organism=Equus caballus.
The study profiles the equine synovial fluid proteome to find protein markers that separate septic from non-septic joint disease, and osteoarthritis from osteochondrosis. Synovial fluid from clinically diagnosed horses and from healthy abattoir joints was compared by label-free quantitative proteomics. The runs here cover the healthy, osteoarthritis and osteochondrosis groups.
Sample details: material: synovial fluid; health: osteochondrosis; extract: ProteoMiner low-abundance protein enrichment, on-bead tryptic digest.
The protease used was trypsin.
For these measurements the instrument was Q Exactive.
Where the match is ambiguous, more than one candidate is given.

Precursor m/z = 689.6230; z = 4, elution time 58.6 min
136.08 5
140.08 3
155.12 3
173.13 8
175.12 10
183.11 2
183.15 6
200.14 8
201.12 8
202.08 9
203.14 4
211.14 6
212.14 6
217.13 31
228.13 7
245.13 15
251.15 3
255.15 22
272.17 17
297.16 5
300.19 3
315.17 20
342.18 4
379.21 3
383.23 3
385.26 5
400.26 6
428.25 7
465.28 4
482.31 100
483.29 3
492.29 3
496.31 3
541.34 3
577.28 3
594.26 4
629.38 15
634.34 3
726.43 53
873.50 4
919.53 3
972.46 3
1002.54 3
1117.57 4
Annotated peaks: 173.13 a2, 175.12 y1, 183.11 b2-H2O, 183.15 internal PL-CO, 200.14 internal NL-CO, 201.12 b2, 202.08 internal SN, 211.14 internal PL, 217.13 internal FP-CO, 228.13 internal NL, 245.13 internal FP, 251.15 internal LH, 255.15 y2-NH3, 272.17 y2, 297.16 b3-H2O, 315.17 b3, 342.18 internal NNL, 379.21 internal QLH, 385.26 y3, 400.26 a4, 428.25 b4, 465.28 y4-NH3, 482.31 y4, 492.29 internal LQLH, 541.34 b5, 629.38 y5, 726.43 y6, 873.50 y7, 919.53 b8, 1002.54 y8, 1117.57 y9
Suggested sequence: LSNLLQLHLQHNNLDEFPFPLPR, high, 99%
Modified residues: none | Calculated monoisotopic mass: 2754.4606 Da | Error: +0.8 ppm | Share of listed intensity explained: 90% | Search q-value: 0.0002 | Organism: Equus caballus | Precursor neutral mass: 2754.463 Da | Residues whose order the peaks leave open: L1-S2, Q6-H8, L9-L14